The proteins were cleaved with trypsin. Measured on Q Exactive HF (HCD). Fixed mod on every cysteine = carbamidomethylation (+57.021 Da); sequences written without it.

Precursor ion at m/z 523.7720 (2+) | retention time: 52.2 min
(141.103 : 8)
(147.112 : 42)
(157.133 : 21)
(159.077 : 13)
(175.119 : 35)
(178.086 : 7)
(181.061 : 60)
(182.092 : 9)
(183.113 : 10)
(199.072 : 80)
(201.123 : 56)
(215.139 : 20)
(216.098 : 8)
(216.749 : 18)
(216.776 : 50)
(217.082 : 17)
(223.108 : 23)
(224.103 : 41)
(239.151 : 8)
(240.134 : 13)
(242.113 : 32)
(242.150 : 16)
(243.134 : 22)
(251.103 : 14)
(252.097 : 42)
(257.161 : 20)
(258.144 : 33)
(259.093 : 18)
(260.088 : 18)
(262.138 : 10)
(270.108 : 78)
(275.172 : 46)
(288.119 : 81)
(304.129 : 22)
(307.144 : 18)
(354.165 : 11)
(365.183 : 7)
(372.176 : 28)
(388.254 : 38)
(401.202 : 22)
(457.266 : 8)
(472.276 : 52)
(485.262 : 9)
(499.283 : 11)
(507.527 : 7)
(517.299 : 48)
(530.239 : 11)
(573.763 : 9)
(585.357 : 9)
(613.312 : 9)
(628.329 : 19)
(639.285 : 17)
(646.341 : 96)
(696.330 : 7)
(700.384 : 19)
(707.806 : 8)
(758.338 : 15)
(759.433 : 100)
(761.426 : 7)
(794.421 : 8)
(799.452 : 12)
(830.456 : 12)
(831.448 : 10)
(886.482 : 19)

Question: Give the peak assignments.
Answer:
y1+: 147.112
int. SA: 159.077
b2-H2O+: 199.072
int. LE-CO: 215.139
b2+: 217.082
int. LQ: 242.150
int. LE: 243.134
y2-H2O+: 257.161
y2-NH3+: 258.144
int. EE: 259.093
b3-H2O+: 270.108
y2+: 275.172
b3+: 288.119
int. LEE-H2O: 354.165
int. LEE: 372.176
y3+: 388.254
b4+: 401.202
int. LEEL: 485.262
y4-H2O+: 499.283
y4+: 517.299
b5+: 530.239
y5-H2O+: 628.329
y5+: 646.341
y6+: 759.433
y7+: 830.456

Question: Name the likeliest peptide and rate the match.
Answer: {"(+42.01)-SSALEELQK": "99%"}

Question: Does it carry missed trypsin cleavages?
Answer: No, none.

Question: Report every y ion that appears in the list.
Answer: y1, y2, y3, y4, y5, y6 and y7.